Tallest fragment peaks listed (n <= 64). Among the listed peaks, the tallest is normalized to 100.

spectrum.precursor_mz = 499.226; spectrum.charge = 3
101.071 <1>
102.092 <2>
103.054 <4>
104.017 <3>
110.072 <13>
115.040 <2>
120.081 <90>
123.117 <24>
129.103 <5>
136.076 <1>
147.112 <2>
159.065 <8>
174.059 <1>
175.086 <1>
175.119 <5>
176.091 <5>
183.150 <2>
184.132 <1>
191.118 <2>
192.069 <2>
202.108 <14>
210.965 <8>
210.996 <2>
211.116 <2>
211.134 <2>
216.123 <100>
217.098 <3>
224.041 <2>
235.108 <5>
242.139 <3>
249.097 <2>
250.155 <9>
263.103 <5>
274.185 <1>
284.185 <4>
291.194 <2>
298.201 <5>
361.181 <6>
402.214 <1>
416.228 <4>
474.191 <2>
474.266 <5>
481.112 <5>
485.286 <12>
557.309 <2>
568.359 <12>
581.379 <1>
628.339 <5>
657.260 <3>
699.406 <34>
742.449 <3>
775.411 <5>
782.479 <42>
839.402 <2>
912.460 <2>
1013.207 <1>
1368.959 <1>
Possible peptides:
* FDEQHFAM[Oxidation]IGER - good, 90%
PTMs: oxidation on M8 | Formula: C65H94N18O21S | Share of listed intensity explained: 30% | Bond coverage: 5 of 11 | Protein's organism: Bacillus subtilis | Residues the ladder does not order: F1-D2, E3-H5, F6-M8, G10-E11
Assigned peaks: 175.12 y1 +R; 361.18 y3 +GE; 474.27 y4 +I; 839.40 y7 +FAM[Oxidation]; 263.10 b2 +FD; 657.26 b5 +EQH; 628.34 y6-CH4SO; 775.41 y7-CH4SO; 912.46 y8-CH4SO; 235.11 a2; 101.07 immonium Q; 110.07 immonium H; 120.08 immonium F

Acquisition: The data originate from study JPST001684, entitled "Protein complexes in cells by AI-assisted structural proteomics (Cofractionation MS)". organism=Bacillus subtilis subsp. subtilis str. 168. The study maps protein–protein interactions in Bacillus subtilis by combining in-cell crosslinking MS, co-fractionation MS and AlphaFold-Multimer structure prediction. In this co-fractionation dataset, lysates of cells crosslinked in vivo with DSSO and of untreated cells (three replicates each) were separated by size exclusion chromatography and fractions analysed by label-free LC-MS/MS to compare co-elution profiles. Experimental condition: strain: 168. The digestion used trypsin. Note that the instrument was Q Exactive.